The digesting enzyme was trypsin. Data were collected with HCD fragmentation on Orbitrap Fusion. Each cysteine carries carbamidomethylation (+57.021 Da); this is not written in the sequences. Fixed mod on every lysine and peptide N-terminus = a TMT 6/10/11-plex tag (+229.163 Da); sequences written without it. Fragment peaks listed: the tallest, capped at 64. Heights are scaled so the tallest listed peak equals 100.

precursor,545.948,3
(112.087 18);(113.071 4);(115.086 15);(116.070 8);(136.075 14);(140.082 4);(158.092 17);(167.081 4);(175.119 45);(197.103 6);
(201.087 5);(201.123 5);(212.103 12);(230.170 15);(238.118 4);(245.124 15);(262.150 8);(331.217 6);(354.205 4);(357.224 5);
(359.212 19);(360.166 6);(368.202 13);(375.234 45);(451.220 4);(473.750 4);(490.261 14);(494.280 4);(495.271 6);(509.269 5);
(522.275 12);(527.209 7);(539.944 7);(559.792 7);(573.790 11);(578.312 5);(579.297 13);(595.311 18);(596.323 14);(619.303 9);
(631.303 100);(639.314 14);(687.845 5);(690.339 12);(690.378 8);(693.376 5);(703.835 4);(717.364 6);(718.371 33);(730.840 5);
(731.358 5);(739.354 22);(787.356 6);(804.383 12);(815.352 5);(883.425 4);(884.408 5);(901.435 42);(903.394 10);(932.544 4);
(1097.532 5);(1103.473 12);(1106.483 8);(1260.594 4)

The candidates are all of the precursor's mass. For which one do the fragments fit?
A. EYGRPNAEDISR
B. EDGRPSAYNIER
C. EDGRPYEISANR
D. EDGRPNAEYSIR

The answer is A, EYGRPNAEDISR. Totals of matched b and y ions: 20 for A, 4 for B, 5 for C and 6 for D.

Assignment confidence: confident
Fragment annotation:
ion	m/z
y1	175.119
y2	262.150
y3	375.234
y4	490.261
y5	619.303
y6	690.339
y7	804.383
y8	901.435
y8²⁺	451.220
y11²⁺	639.314
b1	359.212
b2	522.275
b3	579.297
b4²⁺	368.202
b6²⁺	473.750
b7²⁺	509.269
b8²⁺	573.790
b9²⁺	631.303
b10²⁺	687.845
b11²⁺	731.358
y1-NH3	158.092
y2-NH3	245.124
y3-H2O	357.224
y7-NH3	787.356
y8-H2O	883.425
y8-NH3	884.408
y10-NH3	1097.532
y11-NH3	1260.594
b4-NH3	718.371
a1	331.217
a2	494.280
prec-H2O³⁺	539.944
internal-AE	201.087
internal-IS	201.123
internal-PN	212.103
internal-PNAED	527.209
imm R-NH3	112.087
imm Y	136.075
cleaved tag	230.170